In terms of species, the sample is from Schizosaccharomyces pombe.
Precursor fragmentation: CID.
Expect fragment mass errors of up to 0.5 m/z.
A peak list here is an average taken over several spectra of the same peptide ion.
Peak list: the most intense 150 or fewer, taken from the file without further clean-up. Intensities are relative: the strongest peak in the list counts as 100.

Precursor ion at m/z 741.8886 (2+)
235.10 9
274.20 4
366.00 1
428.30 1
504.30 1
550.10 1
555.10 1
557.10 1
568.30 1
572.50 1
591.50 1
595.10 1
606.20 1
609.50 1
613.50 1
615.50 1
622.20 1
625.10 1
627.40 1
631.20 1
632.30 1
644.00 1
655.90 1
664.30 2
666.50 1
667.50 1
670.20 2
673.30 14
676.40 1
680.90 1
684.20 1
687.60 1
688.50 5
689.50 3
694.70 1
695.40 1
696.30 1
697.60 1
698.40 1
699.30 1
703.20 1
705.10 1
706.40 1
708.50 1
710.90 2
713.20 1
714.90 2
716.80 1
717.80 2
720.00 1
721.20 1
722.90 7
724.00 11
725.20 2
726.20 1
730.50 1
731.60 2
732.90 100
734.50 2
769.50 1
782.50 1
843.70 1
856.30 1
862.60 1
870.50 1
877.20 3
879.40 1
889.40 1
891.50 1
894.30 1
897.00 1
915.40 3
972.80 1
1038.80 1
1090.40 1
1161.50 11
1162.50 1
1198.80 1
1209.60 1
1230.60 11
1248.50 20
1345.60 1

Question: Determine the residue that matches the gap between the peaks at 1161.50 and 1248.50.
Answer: They sit 87.00 apart, and that matches serine (S) (residue mass 87.03).

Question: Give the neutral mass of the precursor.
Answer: It is 1481.763 Da, since (m/z − 1.00728) × 2 gives that value.

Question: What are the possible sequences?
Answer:
1. HPSFVSNPLETVR [0.99]

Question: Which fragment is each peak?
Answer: 235.10 -> b2, 274.20 -> y2, 664.30 -> y12-H2O^2, 673.30 -> y12^2, 732.90 -> prec-H2O^2, 915.40 -> y8, 1161.50 -> y10, 1162.50 -> y10 13C, 1230.60 -> y11-H2O, 1248.50 -> y11

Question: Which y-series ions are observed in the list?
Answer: y2, y8, y10, y11 and y12.

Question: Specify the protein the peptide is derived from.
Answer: Ribosome biogenesis protein slx9 (slx9, Q9C0Z3), residues 150 to 162.

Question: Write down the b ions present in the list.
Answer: b2.